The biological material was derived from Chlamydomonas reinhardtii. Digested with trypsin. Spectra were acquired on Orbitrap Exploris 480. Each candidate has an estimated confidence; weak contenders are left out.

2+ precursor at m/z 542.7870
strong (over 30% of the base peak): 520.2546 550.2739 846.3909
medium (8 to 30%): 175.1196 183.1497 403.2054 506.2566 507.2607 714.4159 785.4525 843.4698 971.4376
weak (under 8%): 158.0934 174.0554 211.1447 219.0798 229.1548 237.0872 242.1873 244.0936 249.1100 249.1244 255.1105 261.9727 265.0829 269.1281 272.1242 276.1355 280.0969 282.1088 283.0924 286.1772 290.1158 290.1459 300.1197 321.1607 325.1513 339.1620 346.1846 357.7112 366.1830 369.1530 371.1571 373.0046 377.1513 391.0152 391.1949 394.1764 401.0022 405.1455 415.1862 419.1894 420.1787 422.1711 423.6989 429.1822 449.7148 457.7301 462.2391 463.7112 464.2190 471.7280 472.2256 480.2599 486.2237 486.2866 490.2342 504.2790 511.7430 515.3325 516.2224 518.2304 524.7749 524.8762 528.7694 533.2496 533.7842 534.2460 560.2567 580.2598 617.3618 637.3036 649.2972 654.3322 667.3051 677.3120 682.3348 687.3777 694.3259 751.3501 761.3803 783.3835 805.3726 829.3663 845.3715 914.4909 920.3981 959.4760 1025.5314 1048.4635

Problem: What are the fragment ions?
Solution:
175.1196: y1
290.1459: y2
391.1949: y3
504.2790: y4
617.3618: y5
714.4159: y6
357.7112: y6 2+
785.4525: y7
914.4909: y8
300.1197: b2
371.1571: b3
158.0934: y1-NH3
282.1088: b2-H2O
283.0924: b2-NH3
272.1242: a2
533.7842: prec-H2O 2+

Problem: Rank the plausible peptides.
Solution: (+42.01)-QEAPLITDR (85%)

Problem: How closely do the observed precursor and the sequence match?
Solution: m/z calculated: 542.7853. Resulting error: +3.1 ppm.

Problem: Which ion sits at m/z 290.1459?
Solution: The ion y2 accounts for m/z 290.1459: the last 2 residues (DR), charge 1+.

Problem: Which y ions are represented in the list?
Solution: y1, y2, y3, y4, y5, y6, y7 and y8.

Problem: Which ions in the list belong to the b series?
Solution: b2 and b3.